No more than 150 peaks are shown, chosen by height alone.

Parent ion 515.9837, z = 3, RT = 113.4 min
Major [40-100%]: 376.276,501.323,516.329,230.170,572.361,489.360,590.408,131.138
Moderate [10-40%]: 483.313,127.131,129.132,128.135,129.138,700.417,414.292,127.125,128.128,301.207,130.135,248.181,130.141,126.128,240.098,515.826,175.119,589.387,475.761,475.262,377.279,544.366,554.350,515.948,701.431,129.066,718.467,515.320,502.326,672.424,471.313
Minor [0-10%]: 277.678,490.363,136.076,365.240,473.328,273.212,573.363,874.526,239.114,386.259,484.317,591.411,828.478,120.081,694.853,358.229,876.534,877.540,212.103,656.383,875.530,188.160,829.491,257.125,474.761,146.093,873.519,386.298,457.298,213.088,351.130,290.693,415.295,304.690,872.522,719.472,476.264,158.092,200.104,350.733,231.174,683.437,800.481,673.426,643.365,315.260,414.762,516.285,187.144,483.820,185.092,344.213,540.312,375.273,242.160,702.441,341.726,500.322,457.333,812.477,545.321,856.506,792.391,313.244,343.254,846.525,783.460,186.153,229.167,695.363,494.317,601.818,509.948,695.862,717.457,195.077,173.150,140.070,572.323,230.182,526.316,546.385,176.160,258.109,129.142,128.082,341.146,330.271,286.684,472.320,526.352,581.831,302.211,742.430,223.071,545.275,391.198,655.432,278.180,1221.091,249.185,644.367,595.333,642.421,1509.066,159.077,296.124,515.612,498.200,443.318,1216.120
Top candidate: [+229.1629]-ALSAQQQTLK[+229.1629], confident, 99%
Modified residues: a TMT 6/10/11-plex tag on the N-terminus and a TMT 6/10/11-plex tag on K10; Chemical formula: C62[13C]8H122N16[15N]2O20; Calculated mass: 1544.9292 Da; Share of listed intensity explained: 65%; Bonds covered: 9 of 9; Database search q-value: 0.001; Protein's organism: Homo sapiens; Neutral mass: 1544.929 Da
Peaks accounted for:
- y1+, 376.28
- b3+, 501.32
- cleaved tag, 230.17
- b4+, 572.36
- y2+, 489.36
- y3+, 590.41
- reporter, 131.14
- b3-H2O+, 483.31
- reporter, 127.13
- reporter, 129.13
- reporter, 128.14
- reporter, 129.14
- b5+, 700.42
- b2+, 414.29
- reporter, 127.13
- reporter, 128.13
- b1+, 301.21
- reporter, 130.14
- reporter, 130.14
- reporter, 126.13
- y1+ isotope, 377.28
- a4+, 544.37
- b4-H2O+, 554.35
- y4+, 718.47
- b3+ isotope, 502.33
- a5+, 672.42
- y2+ isotope, 490.36
- a3+, 473.33
- a1+, 273.21
- b4+ isotope, 573.36
- b3-H2O+ isotope, 484.32
- y3+ isotope, 591.41
- b6+, 828.48
- int QQ, 257.13
- a2+, 386.30
- b2+ isotope, 415.30
- y4+ isotope, 719.47
- int AQ, 200.10
- y4-H2O++, 350.73
- cleaved tag isotope, 231.17
- a6+, 800.48
- a5+ isotope, 673.43
- y5-H2O++, 414.76
- y5+, 846.53
- reporter, 129.14
- b1+ isotope, 302.21
- int SA, 159.08

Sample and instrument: Organism(s): Homo sapiens. The sample: material: lung tissue; clinical group: never-smoker lung adenocarcinoma without EGFR or ALK alteration; extract: tryptic peptides, high-pH reversed-phase fraction, global proteome; fraction: 10. Proteins were proteolysed with trypsin. The spectra come from Q Exactive, and fragmentation was by HCD.